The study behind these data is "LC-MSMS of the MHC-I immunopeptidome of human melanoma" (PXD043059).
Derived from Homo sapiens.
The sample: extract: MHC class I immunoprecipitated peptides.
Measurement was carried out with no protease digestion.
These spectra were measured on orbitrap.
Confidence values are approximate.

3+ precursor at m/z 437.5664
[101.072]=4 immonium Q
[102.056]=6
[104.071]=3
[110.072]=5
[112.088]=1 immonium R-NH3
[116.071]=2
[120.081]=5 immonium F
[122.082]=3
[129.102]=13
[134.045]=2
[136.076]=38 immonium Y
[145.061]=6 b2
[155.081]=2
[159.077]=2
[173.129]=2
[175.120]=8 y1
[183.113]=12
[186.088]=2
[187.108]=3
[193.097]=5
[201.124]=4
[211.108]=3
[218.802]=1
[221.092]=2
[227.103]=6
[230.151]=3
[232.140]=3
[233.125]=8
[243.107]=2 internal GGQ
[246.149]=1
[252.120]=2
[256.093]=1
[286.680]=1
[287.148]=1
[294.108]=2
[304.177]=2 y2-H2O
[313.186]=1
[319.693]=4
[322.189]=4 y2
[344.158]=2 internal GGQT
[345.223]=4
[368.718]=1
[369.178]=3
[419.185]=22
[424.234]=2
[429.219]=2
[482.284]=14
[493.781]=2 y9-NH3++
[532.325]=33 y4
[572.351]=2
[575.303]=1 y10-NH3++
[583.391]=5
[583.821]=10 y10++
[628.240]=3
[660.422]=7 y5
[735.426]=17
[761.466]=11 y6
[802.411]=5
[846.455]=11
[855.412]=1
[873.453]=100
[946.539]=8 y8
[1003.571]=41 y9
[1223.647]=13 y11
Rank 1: SGYGGQTKPIFR [0.99]
Intensity explained: 40%
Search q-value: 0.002
Measured neutral mass: 1309.677 Da
Order not fixed by the main ion series: G5-Q6, P9-I10